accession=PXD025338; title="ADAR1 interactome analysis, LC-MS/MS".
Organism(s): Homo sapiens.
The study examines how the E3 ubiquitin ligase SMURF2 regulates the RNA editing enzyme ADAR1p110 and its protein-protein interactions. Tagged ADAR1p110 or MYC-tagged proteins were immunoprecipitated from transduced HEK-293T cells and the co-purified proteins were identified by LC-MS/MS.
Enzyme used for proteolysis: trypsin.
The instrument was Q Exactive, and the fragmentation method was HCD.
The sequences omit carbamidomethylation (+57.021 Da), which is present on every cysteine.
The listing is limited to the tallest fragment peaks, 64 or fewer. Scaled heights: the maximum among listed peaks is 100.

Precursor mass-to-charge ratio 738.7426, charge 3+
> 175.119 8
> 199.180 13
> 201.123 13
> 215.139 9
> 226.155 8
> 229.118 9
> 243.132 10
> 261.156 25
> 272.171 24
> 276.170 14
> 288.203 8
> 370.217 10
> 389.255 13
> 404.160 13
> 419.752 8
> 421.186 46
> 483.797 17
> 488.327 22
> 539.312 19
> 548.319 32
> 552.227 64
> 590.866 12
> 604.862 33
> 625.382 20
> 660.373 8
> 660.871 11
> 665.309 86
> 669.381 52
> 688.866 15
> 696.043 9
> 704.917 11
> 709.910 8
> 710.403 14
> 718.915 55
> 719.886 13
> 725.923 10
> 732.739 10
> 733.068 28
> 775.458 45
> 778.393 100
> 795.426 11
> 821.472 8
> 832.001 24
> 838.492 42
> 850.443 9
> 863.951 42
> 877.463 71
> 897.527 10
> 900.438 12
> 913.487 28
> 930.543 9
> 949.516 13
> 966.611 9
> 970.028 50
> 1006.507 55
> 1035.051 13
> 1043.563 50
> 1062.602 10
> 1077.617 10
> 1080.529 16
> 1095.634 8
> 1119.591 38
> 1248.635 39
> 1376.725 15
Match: KFLVHNVKELEVLLMCNK (very high)
Mods: only the fixed ones; Calculated monoisotopic mass: 2213.2065 Da; Mass error: -0.2 ppm; Share of listed intensity explained: 88%; Bond coverage: 16 of 17; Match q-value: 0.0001; Taxon: Homo sapiens; Measured neutral mass: 2213.206 Da
Fragment matches: 261.16 y2+, 421.19 y3+, 552.23 y4+, 665.31 y5+, 778.39 y6+, 877.46 y7+, 1006.51 y8+, 1119.59 y9+, 1248.64 y10+, 1376.73 y11+, 688.87 y11++, 795.43 y13++, 863.95 y14++, 913.49 y15++, 970.03 y16++, 1043.56 y17++, 696.04 y17+++, 276.17 b2+, 389.26 b3+, 488.33 b4+, 625.38 b5+, 370.22 b6++, 838.49 b7+, 419.75 b7++, 483.80 b8++, 1095.63 b9+, 548.32 b9++, 604.86 b10++, 669.38 b11++, 718.92 b12++, 775.46 b13++, 832.00 b14++, 897.53 b15++, 404.16 y3-NH3+, 1035.05 y17-NH3++, 821.47 b7-NH3+, 1077.62 b9-H2O+, 539.31 b9-H2O++, 660.37 b11-H2O++, 660.87 b11-NH3++, 709.91 b12-H2O++, 710.40 b12-NH3++, 732.74 precursor-H2O+++, 733.07 precursor-NH3+++, 201.12 int. EV-CO, 215.14 int. EL-CO, 229.12 int. EV, 243.13 int. EL